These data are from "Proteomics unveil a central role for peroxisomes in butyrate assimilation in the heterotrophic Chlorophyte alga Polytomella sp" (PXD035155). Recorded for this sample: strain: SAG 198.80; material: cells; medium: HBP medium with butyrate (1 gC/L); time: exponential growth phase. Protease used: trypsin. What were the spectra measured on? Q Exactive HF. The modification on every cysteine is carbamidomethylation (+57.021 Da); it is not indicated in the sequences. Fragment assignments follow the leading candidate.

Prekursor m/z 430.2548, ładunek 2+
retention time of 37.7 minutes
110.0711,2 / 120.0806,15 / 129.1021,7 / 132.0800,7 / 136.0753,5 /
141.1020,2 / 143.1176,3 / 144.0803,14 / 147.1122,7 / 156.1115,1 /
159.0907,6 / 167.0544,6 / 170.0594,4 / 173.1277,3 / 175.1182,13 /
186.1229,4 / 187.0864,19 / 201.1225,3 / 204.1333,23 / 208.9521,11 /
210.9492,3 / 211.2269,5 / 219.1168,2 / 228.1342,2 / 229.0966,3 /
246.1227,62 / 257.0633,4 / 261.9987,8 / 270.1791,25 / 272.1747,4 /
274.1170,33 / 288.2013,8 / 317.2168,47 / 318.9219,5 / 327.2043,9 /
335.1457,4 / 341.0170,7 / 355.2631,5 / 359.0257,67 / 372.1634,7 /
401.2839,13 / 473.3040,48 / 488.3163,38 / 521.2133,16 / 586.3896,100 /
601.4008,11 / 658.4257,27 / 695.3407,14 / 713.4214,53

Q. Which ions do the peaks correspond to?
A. 586.39 (y6) | 246.12 (a2) | 473.30 (y5) | 317.22 (y3) | 274.12 (b2) | 270.18 (int(LGV)) | 204.13 (y2) | 147.11 (y1) | 129.10 (y1-18) | 159.09 (W immonium) | 186.12 (y2-18)

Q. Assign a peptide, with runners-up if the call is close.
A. SWLGVLGK
How sure: secure, 99%

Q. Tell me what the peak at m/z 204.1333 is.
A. m/z 204.1333 is identified as y2, representing the last 2 residues (GK), charge 1+.

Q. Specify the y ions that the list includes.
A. y1, y2, y3, y5 and y6.